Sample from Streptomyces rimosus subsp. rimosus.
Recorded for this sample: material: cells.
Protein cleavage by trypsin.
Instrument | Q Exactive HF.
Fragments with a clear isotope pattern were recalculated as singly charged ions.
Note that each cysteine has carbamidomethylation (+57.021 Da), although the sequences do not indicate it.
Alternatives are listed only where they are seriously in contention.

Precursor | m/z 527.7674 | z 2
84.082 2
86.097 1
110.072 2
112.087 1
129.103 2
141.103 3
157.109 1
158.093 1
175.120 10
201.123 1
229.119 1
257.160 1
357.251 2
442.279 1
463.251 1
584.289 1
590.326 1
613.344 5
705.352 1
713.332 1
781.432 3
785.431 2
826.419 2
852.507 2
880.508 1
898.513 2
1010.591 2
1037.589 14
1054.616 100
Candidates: {"VELESQGHR": 0.90}
PTMs: none; Molecular formula: C43H71N15O16; Calculated monoisotopic mass: 1053.5203 Da; Source protein: asparagine synthase (glutamine-hydrolyzing) (asnO2, A0ABY3YU25); Position in protein: 89-97; Neutral mass: 1053.520 Da; Order taken from the database: V1-E2, S5-H8
Peak assignments:
175.12 → y1
584.29 → y5
713.33 → y6
826.42 → y7
229.12 → b2
157.11 → y1-H2O
158.09 → y1-NH3
201.12 → a2
86.10 → Imm-L/I
110.07 → Imm-H
112.09 → Imm-R-NH3